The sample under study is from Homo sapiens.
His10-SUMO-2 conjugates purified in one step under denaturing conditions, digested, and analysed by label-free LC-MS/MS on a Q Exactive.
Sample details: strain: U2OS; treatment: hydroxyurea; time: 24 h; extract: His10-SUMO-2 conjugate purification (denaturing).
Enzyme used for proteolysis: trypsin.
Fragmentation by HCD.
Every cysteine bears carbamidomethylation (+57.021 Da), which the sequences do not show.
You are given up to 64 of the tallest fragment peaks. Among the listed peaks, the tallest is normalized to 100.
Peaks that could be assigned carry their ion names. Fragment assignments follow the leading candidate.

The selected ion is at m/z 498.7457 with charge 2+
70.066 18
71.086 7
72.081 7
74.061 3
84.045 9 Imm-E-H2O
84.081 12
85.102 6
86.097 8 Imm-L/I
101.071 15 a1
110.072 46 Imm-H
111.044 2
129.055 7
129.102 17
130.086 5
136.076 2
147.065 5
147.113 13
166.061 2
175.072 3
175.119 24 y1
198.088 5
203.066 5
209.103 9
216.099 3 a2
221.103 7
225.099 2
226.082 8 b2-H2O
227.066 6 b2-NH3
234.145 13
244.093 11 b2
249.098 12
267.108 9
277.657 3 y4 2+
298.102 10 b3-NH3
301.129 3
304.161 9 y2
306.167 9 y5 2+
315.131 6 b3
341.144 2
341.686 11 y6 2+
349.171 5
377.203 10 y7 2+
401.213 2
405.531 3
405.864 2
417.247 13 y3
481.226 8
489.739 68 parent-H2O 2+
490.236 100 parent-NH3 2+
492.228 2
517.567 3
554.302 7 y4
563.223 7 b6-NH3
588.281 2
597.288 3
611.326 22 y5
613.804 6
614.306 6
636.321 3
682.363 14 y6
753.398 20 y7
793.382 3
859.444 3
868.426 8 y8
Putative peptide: QDAAGHIER [confident, 99%]
PTMs: none | Calculated monoisotopic mass: 995.4785 Da | Precursor error: -1.6 ppm | Matched intensity: 66% | Taxon: Homo sapiens | Order taken from the database: none